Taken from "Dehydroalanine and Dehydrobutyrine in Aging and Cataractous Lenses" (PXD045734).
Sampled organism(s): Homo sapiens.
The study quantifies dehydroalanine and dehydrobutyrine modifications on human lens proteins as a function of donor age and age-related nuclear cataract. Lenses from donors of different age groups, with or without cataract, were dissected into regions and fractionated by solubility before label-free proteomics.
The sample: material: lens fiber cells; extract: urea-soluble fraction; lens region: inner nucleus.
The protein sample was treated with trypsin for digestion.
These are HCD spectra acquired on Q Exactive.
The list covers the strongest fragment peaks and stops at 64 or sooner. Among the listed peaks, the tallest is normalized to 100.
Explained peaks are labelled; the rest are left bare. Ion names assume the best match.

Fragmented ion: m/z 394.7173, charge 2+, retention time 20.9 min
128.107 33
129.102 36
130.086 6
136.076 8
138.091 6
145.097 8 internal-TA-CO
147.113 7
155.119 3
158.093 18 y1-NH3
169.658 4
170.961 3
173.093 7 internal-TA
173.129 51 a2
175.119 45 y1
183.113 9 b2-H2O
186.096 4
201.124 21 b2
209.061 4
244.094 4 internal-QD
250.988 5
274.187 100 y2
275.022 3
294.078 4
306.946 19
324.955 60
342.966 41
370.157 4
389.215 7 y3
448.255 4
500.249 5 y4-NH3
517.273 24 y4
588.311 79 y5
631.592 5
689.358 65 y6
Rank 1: VTAQDVR (firm, 99%)
Bond coverage: 6 of 6
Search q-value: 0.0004
Source protein: Moesin (MSN, P26038)
Position in protein: 65-71
Species: Homo sapiens
Observed mass: 787.420 Da
Order not shown by the fragments: none